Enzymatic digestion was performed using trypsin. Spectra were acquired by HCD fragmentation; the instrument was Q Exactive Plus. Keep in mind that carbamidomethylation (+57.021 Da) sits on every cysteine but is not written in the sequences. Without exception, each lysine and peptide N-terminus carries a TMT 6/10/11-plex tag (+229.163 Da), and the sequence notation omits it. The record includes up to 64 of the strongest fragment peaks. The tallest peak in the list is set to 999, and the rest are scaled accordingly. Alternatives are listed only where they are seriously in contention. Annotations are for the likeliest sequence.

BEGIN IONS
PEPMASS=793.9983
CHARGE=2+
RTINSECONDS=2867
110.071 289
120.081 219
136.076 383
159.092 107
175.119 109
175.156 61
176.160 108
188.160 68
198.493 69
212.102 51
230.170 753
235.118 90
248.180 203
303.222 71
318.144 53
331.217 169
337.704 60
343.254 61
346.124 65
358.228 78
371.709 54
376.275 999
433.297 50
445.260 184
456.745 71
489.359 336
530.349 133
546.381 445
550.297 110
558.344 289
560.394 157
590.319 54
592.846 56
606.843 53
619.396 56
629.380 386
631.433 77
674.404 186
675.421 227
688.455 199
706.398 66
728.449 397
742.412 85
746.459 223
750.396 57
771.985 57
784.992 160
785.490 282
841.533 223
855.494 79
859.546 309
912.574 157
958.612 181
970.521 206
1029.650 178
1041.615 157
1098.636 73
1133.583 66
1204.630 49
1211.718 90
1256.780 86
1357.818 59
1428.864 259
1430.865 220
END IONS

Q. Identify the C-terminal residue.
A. Lysine, i.e. K.

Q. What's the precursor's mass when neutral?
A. 1585.982 Da, from (m/z − 1.00728) × 2.

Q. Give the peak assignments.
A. whole tag at 230.170; a1 at 303.222; b1 at 331.217; y1 at 376.275; b2 at 445.260; y2 at 489.359; a3 at 530.349; y3 at 546.381; b3 at 558.344; b4 at 629.380; y4 at 675.421; b5 at 728.449; y5 at 746.459; p-H2O++ at 784.992; p-NH3++ at 785.490; b6 at 841.533; y6 at 859.546; b7 at 912.574; y7 at 958.612; y8 at 1029.650; b8 at 1041.615; b9 at 1098.636; b10 at 1211.718; y10 at 1256.780

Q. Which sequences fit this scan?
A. TNLAVLAEGIK
Probability correct: 99%